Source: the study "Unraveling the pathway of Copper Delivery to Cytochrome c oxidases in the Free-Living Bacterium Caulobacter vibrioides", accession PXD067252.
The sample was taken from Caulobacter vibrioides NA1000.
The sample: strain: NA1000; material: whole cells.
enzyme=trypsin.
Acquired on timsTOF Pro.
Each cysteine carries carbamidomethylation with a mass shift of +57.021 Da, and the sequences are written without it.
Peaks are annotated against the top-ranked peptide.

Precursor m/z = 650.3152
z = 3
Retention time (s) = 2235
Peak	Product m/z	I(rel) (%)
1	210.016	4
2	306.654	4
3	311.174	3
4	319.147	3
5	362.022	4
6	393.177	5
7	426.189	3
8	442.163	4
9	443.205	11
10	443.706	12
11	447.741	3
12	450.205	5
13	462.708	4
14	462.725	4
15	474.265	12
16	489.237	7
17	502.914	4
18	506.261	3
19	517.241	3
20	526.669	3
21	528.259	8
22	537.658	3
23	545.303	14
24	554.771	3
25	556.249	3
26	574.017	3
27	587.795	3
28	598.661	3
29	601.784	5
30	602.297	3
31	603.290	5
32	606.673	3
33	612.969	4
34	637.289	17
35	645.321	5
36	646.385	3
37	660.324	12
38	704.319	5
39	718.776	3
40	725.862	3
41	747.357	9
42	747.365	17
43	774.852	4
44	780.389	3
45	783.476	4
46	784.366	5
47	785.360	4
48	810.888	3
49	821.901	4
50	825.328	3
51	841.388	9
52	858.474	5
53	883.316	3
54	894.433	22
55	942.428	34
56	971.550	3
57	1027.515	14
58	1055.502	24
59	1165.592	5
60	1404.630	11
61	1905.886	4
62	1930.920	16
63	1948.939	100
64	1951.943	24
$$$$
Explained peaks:
* 474.265 = y4
* 545.303 = y5 +A
* 660.324 = y6 +D
* 747.365 = y7 +S
* 894.433 = y8 +F
* 1165.592 = y11 +TGL
* 637.289 = b5
* 319.147 = b5^2
* 784.366 = b6 +F
* 443.205 = b7^2 +T
* 942.428 = b8 +G
* 1055.502 = b9 +L
* 528.259 = b9^2
* 601.784 = b10^2 +F
* 645.321 = b11^2 +S
* 1404.630 = b12 +D
* 462.708 = b8-18^2
* 821.901 = b15-17^2
* 1027.515 = a9
* 1948.939 = precursor
* 443.706 = b7^2 iso1
Sequence: MRPDHFTGLFSDAALDR, 0.99
Mods: none
Matched intensity: 63%
Bonds covered: 9 of 16
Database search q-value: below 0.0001
Protein's organism: Caulobacter vibrioides
Neutral mass: 1947.924 Da
Residues whose order the peaks leave open: M1-H5, A14-R17